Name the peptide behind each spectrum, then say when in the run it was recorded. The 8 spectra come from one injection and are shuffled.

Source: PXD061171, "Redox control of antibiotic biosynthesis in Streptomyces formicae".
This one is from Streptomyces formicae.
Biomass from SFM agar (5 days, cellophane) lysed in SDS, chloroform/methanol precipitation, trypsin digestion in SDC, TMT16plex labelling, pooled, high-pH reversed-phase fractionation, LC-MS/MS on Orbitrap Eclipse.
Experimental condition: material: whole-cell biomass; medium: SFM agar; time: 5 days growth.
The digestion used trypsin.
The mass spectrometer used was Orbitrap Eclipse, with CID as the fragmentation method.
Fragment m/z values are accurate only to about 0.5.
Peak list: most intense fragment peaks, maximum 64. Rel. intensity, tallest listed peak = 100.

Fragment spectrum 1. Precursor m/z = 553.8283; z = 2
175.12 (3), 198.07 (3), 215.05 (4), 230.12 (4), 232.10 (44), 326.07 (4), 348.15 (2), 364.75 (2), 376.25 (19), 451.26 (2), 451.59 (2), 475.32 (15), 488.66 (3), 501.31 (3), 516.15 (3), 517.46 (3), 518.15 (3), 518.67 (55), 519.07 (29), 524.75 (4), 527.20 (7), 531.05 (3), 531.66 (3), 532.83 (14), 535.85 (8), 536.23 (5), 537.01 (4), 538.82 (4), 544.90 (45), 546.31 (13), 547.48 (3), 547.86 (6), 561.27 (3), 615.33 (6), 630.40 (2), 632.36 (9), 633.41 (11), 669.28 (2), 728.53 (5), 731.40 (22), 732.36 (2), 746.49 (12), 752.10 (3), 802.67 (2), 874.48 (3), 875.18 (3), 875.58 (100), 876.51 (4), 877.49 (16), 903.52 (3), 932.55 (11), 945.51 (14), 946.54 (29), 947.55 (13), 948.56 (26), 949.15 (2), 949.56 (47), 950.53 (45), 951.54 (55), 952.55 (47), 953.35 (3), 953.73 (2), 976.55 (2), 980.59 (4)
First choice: [+304.2071]-AVASLEGR
P(correct): 99%
Assignments:
175.12 3 y1
198.07 3 unknown
215.05 4 y2-NH3
230.12 4 unknown
232.10 44 y2
326.07 4 unknown
348.15 2 unknown
364.75 2 unknown
376.25 19 b1
451.26 2 unknown
451.59 2 unknown
475.32 15 b2
488.66 3 unknown
501.31 3 unknown
516.15 3 unknown
517.46 3 unknown
518.15 3 unknown
518.67 55 unknown
519.07 29 unknown
524.75 4 unknown
527.20 7 unknown
531.05 3 unknown
531.66 3 unknown
532.83 14 unknown
535.85 8 unknown
536.23 5 unknown
537.01 4 unknown
538.82 4 unknown
544.90 45 prec-H2O 2+
546.31 13 b3
547.48 3 b3 isotope
547.86 6 unknown
561.27 3 y5
615.33 6 unknown
630.40 2 unknown
632.36 9 y6
633.41 11 b4
669.28 2 unknown
728.53 5 b5-H2O
731.40 22 y7
732.36 2 y7 isotope
746.49 12 b5
752.10 3 unknown
802.67 2 unknown
874.48 3 unknown
875.18 3 unknown
875.58 100 b6
876.51 4 b6 isotope
877.49 16 unknown
903.52 3 unknown
932.55 11 b7
945.51 14 unknown
946.54 29 unknown
947.55 13 unknown
948.56 26 unknown
949.15 2 unknown
949.56 47 unknown
950.53 45 unknown
951.54 55 unknown
952.55 47 unknown
953.35 3 unknown
953.73 2 unknown
976.55 2 unknown
980.59 4 unknown
RT (min): 51.1

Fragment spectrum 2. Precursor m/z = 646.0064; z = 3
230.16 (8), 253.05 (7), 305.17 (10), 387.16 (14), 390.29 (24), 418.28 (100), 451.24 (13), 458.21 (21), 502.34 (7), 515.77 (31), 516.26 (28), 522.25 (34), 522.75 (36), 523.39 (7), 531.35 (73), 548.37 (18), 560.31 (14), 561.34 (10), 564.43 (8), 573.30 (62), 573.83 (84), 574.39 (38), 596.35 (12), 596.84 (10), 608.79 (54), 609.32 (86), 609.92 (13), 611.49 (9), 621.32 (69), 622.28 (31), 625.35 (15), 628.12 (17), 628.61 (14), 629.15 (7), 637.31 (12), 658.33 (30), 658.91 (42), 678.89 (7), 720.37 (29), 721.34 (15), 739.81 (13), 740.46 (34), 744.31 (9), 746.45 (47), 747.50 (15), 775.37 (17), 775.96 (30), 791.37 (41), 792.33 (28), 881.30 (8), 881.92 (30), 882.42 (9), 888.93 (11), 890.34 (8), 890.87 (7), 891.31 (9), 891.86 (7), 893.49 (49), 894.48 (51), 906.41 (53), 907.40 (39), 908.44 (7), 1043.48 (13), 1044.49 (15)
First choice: [+304.2071]-LAAWFHDAVYAPDR
P(correct): 99%
Assignments:
230.16 8 unknown
253.05 7 unknown
305.17 10 unknown
387.16 14 y3
390.29 24 a1
418.28 100 b1
451.24 13 unknown
458.21 21 y4
502.34 7 unknown
515.77 31 b6 2+
516.26 28 unknown
522.25 34 y9 2+
522.75 36 unknown
523.39 7 unknown
531.35 73 unknown
548.37 18 unknown
560.31 14 b3
561.34 10 unknown
564.43 8 b7-H2O 2+
573.30 62 b7 2+
573.83 84 unknown
574.39 38 unknown
596.35 12 unknown
596.84 10 unknown
608.79 54 unknown
609.32 86 b8 2+
609.92 13 unknown
611.49 9 unknown
621.32 69 y5
622.28 31 y5 isotope
625.35 15 unknown
628.12 17 unknown
628.61 14 unknown
629.15 7 unknown
637.31 12 unknown
658.33 30 b9 2+
658.91 42 unknown
678.89 7 unknown
720.37 29 y6
721.34 15 y6 isotope
739.81 13 b10 2+
740.46 34 unknown
744.31 9 unknown
746.45 47 b4
747.50 15 b4 isotope
775.37 17 b11 2+
775.96 30 unknown
791.37 41 y7
792.33 28 unknown
881.30 8 unknown
881.92 30 b13 2+
882.42 9 unknown
888.93 11 unknown
890.34 8 unknown
890.87 7 unknown
891.31 9 unknown
891.86 7 unknown
893.49 49 b5
894.48 51 unknown
906.41 53 y8
907.40 39 y8 isotope
908.44 7 unknown
1043.48 13 y9
1044.49 15 unknown
RT (min): 89.5

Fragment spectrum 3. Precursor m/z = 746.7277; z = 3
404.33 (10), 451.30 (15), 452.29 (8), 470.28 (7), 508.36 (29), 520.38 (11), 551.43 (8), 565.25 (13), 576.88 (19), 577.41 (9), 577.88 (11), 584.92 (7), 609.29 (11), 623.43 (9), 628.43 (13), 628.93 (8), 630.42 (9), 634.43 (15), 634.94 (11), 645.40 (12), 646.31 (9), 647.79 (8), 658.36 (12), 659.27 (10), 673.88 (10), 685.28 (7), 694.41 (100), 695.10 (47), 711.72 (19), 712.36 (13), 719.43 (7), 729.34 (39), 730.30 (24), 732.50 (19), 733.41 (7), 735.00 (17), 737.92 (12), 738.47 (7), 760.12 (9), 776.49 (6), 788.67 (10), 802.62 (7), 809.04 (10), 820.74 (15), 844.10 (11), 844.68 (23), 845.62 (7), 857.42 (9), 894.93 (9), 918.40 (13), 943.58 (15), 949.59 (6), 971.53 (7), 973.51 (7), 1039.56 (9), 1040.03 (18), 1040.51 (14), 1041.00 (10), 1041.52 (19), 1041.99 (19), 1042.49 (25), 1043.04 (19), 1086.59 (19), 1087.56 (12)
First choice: [+304.2071]-VFGFTDDLGSYSHGK[+304.2071]
P(correct): 99%
Assignments:
404.33 10 b1
451.30 15 y1
452.29 8 unknown
470.28 7 unknown
508.36 29 y2
520.38 11 y7 2+
551.43 8 b2
565.25 13 unknown
576.88 19 y8 2+
577.41 9 unknown
577.88 11 unknown
584.92 7 unknown
609.29 11 unknown
623.43 9 unknown
628.43 13 y3-NH3
628.93 8 b9 2+
630.42 9 unknown
634.43 15 y9 2+
634.94 11 unknown
645.40 12 y3
646.31 9 unknown
647.79 8 unknown
658.36 12 unknown
659.27 10 unknown
673.88 10 unknown
685.28 7 unknown
694.41 100 unknown
695.10 47 unknown
711.72 19 unknown
712.36 13 unknown
719.43 7 unknown
729.34 39 unknown
730.30 24 unknown
732.50 19 y4
733.41 7 unknown
735.00 17 unknown
737.92 12 unknown
738.47 7 unknown
760.12 9 unknown
776.49 6 unknown
788.67 10 unknown
802.62 7 unknown
809.04 10 unknown
820.74 15 unknown
844.10 11 unknown
844.68 23 y13 2+
845.62 7 unknown
857.42 9 unknown
894.93 9 b14 2+
918.40 13 unknown
943.58 15 a6
949.59 6 unknown
971.53 7 b6
973.51 7 unknown
1039.56 9 y7
1040.03 18 unknown
1040.51 14 unknown
1041.00 10 unknown
1041.52 19 unknown
1041.99 19 unknown
1042.49 25 unknown
1043.04 19 unknown
1086.59 19 b7
1087.56 12 b7 isotope
RT (min): 82.5

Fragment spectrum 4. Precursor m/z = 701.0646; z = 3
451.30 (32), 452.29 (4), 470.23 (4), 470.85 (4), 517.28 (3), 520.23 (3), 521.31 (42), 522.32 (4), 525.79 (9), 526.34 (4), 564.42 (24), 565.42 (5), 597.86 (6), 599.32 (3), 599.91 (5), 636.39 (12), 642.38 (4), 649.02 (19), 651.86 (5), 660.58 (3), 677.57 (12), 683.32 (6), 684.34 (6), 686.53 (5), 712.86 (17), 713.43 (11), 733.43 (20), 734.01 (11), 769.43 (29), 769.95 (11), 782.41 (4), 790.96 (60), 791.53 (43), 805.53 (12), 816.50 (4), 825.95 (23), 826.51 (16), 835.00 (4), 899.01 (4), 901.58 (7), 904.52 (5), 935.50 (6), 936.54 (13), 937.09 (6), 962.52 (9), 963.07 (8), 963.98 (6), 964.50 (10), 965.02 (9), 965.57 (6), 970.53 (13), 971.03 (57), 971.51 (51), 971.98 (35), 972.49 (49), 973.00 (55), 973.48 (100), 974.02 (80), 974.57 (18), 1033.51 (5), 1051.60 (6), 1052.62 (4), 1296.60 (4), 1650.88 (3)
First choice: [+304.2071]-TDDREEFVQLLK[+304.2071]
P(correct): 99%
Assignments:
451.30 32 y1
452.29 4 y1 isotope
470.23 4 unknown
470.85 4 unknown
517.28 3 unknown
520.23 3 unknown
521.31 42 b2
522.32 4 b2 isotope
525.79 9 b6 2+
526.34 4 unknown
564.42 24 y2
565.42 5 y2 isotope
597.86 6 unknown
599.32 3 b7 2+
599.91 5 unknown
636.39 12 b3
642.38 4 unknown
649.02 19 b8 2+
651.86 5 unknown
660.58 3 unknown
677.57 12 y3
683.32 6 unknown
684.34 6 unknown
686.53 5 unknown
712.86 17 b9 2+
713.43 11 unknown
733.43 20 y9 2+
734.01 11 unknown
769.43 29 b10 2+
769.95 11 unknown
782.41 4 unknown
790.96 60 y10 2+
791.53 43 unknown
805.53 12 y4
816.50 4 unknown
825.95 23 b11 2+
826.51 16 unknown
835.00 4 unknown
899.01 4 unknown
901.58 7 unknown
904.52 5 unknown
935.50 6 unknown
936.54 13 unknown
937.09 6 unknown
962.52 9 unknown
963.07 8 unknown
963.98 6 unknown
964.50 10 unknown
965.02 9 unknown
965.57 6 unknown
970.53 13 unknown
971.03 57 unknown
971.51 51 unknown
971.98 35 unknown
972.49 49 unknown
973.00 55 unknown
973.48 100 unknown
974.02 80 unknown
974.57 18 unknown
1033.51 5 b6-NH3
1051.60 6 y6
1052.62 4 y6 isotope
1296.60 4 b8
1650.88 3 b11
RT (min): 79.7

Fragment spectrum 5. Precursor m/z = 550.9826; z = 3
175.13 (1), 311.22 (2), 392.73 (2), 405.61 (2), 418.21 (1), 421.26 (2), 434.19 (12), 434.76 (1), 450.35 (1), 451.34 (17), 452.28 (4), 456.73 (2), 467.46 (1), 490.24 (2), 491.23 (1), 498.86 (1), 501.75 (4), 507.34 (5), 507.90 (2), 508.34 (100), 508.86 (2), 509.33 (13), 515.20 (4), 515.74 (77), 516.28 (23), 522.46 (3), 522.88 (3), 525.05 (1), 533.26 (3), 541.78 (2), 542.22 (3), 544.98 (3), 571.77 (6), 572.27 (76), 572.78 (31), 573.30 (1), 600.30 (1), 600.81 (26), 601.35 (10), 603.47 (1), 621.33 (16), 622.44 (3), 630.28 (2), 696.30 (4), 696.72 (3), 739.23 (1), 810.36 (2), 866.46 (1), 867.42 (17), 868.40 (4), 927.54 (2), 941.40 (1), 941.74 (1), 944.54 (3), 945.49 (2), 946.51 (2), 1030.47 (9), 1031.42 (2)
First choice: [+304.2071]-EAYAAGYLGK[+304.2071]
P(correct): 99%
Assignments:
175.13 1 unknown
311.22 2 y3 2+
392.73 2 y4 2+
405.61 2 b5 2+
418.21 1 unknown
421.26 2 unknown
434.19 12 b1 or b6 2+
434.76 1 unknown
450.35 1 unknown
451.34 17 y1
452.28 4 y1 isotope
456.73 2 unknown
467.46 1 unknown
490.24 2 y2-H2O
491.23 1 unknown
498.86 1 unknown
501.75 4 unknown
507.34 5 unknown
507.90 2 unknown
508.34 100 y2
508.86 2 unknown
509.33 13 unknown
515.20 4 unknown
515.74 77 b7 2+
516.28 23 unknown
522.46 3 unknown
522.88 3 unknown
525.05 1 unknown
533.26 3 unknown
541.78 2 unknown
542.22 3 unknown
544.98 3 prec-H2O 3+
571.77 6 unknown
572.27 76 b8 2+
572.78 31 unknown
573.30 1 unknown
600.30 1 unknown
600.81 26 b9 2+
601.35 10 unknown
603.47 1 unknown
621.33 16 y3
622.44 3 y3 isotope
630.28 2 unknown
696.30 4 unknown
696.72 3 unknown
739.23 1 unknown
810.36 2 b5
866.46 1 unknown
867.42 17 b6
868.40 4 b6 isotope
927.54 2 unknown
941.40 1 unknown
941.74 1 unknown
944.54 3 unknown
945.49 2 unknown
946.51 2 unknown
1030.47 9 b7
1031.42 2 b7 isotope
RT (min): 66.7

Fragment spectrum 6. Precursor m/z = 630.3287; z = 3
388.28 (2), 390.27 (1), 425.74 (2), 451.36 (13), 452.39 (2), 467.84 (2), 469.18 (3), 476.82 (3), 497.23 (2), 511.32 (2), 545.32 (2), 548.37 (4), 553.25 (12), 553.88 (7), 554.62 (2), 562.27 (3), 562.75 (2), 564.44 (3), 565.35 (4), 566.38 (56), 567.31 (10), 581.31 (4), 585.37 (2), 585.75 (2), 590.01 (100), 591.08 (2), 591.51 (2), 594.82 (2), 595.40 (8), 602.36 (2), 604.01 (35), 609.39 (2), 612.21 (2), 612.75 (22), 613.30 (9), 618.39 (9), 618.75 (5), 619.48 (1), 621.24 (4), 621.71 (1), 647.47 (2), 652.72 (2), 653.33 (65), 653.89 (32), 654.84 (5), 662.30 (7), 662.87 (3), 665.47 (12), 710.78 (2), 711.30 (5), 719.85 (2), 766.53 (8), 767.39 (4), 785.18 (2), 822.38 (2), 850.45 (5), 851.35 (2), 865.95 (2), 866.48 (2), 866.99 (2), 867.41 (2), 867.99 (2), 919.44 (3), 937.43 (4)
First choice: [+304.2071]-GC[+57.0215]ADAASWTVDK[+304.2071]
P(correct): 99%
Assignments:
388.28 2 unknown
390.27 1 unknown
425.74 2 b6 2+
451.36 13 y1
452.39 2 y1 isotope
467.84 2 unknown
469.18 3 unknown
476.82 3 y5 2+
497.23 2 unknown
511.32 2 unknown
545.32 2 unknown
548.37 4 y2-H2O
553.25 12 b8-H2O 2+
553.88 7 unknown
554.62 2 unknown
562.27 3 b8 2+
562.75 2 unknown
564.44 3 unknown
565.35 4 a3
566.38 56 y2
567.31 10 y2 isotope
581.31 4 unknown
585.37 2 unknown
585.75 2 unknown
590.01 100 unknown
591.08 2 unknown
591.51 2 unknown
594.82 2 unknown
595.40 8 unknown
602.36 2 unknown
604.01 35 b9-H2O 2+
609.39 2 unknown
612.21 2 unknown
612.75 22 b9 2+
613.30 9 unknown
618.39 9 unknown
618.75 5 unknown
619.48 1 unknown
621.24 4 unknown
621.71 1 unknown
647.47 2 unknown
652.72 2 unknown
653.33 65 b10-H2O 2+
653.89 32 unknown
654.84 5 unknown
662.30 7 unknown
662.87 3 unknown
665.47 12 y3
710.78 2 unknown
711.30 5 unknown
719.85 2 b11 2+
766.53 8 y4
767.39 4 y4 isotope
785.18 2 unknown
822.38 2 unknown
850.45 5 b6
851.35 2 b6 isotope
865.95 2 unknown
866.48 2 unknown
866.99 2 unknown
867.41 2 unknown
867.99 2 unknown
919.44 3 b7-H2O
937.43 4 b7
RT (min): 64.9

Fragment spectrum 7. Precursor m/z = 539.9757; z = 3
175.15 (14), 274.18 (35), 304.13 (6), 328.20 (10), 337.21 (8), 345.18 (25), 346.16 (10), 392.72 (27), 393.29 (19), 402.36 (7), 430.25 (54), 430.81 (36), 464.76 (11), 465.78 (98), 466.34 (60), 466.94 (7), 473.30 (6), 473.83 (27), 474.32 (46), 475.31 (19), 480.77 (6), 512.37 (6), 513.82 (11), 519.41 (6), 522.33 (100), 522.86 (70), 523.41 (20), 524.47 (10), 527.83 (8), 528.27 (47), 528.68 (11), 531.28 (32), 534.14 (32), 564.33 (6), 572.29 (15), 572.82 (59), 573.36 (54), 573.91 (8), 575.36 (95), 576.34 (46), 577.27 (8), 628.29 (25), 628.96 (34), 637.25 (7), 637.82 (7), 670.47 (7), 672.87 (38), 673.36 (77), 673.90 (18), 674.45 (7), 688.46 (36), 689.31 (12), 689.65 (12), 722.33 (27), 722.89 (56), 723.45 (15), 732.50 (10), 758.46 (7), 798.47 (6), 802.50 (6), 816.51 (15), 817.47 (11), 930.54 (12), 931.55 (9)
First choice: [+304.2071]-GPLTEGALTEAVR
P(correct): 99%
Assignments:
175.15 14 y1
274.18 35 y2
304.13 6 unknown
328.20 10 y3-NH3
337.21 8 unknown
345.18 25 y3
346.16 10 unknown
392.72 27 unknown
393.29 19 unknown
402.36 7 unknown
430.25 54 b6 2+
430.81 36 unknown
464.76 11 unknown
465.78 98 b7 2+
466.34 60 unknown
466.94 7 unknown
473.30 6 y9 2+
473.83 27 unknown
474.32 46 y4
475.31 19 y4 isotope
480.77 6 unknown
512.37 6 unknown
513.82 11 unknown
519.41 6 unknown
522.33 100 b8 2+
522.86 70 unknown
523.41 20 unknown
524.47 10 unknown
527.83 8 unknown
528.27 47 unknown
528.68 11 unknown
531.28 32 unknown
534.14 32 prec-H2O 3+
564.33 6 unknown
572.29 15 b3
572.82 59 b9 2+
573.36 54 unknown
573.91 8 unknown
575.36 95 y5
576.34 46 y5 isotope
577.27 8 unknown
628.29 25 unknown
628.96 34 y12 2+
637.25 7 b10 2+
637.82 7 unknown
670.47 7 y6-H2O
672.87 38 b11 2+
673.36 77 unknown
673.90 18 unknown
674.45 7 unknown
688.46 36 y6
689.31 12 y6 isotope
689.65 12 unknown
722.33 27 unknown
722.89 56 b12 2+
723.45 15 unknown
732.50 10 unknown
758.46 7 unknown
798.47 6 y8-H2O
802.50 6 b5
816.51 15 y8
817.47 11 unknown
930.54 12 b7
931.55 9 unknown
RT (min): 71.4

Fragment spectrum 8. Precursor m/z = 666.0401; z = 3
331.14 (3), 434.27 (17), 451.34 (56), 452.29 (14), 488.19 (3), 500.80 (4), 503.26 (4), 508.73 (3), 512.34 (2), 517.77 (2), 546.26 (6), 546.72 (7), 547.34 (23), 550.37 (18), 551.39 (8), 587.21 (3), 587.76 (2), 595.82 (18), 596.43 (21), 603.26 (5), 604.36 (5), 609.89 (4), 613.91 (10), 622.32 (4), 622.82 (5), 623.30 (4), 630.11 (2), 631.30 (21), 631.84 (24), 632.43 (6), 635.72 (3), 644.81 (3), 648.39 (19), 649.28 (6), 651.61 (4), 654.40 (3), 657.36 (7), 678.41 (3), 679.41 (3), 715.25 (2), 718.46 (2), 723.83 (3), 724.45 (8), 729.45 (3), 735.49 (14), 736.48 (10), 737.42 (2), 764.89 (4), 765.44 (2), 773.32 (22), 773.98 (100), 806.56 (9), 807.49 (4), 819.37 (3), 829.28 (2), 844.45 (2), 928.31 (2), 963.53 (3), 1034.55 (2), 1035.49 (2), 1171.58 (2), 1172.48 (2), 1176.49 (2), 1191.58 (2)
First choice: [+304.2071]-GGQSANGSAGVAGQVK[+304.2071]
P(correct): 99%
Assignments:
331.14 3 unknown
434.27 17 y1-NH3
451.34 56 y1
452.29 14 y1 isotope
488.19 3 unknown
500.80 4 unknown
503.26 4 unknown
508.73 3 unknown
512.34 2 unknown
517.77 2 unknown
546.26 6 b10 2+
546.72 7 unknown
547.34 23 b3
550.37 18 y2
551.39 8 y2 isotope
587.21 3 unknown
587.76 2 unknown
595.82 18 b11 2+
596.43 21 unknown
603.26 5 unknown
604.36 5 unknown
609.89 4 unknown
613.91 10 unknown
622.32 4 unknown
622.82 5 unknown
623.30 4 unknown
630.11 2 unknown
631.30 21 b12 2+
631.84 24 unknown
632.43 6 unknown
635.72 3 unknown
644.81 3 unknown
648.39 19 unknown
649.28 6 unknown
651.61 4 unknown
654.40 3 unknown
657.36 7 unknown
678.41 3 y3
679.41 3 unknown
715.25 2 unknown
718.46 2 y4-NH3
723.83 3 unknown
724.45 8 unknown
729.45 3 unknown
735.49 14 y4
736.48 10 unknown
737.42 2 unknown
764.89 4 unknown
765.44 2 unknown
773.32 22 b15 2+
773.98 100 unknown
806.56 9 y5
807.49 4 y5 isotope
819.37 3 b6
829.28 2 unknown
844.45 2 unknown
928.31 2 unknown
963.53 3 b8
1034.55 2 b9
1035.49 2 b9 isotope
1171.58 2 unknown
1172.48 2 unknown
1176.49 2 unknown
1191.58 2 unknown
RT (min): 44.6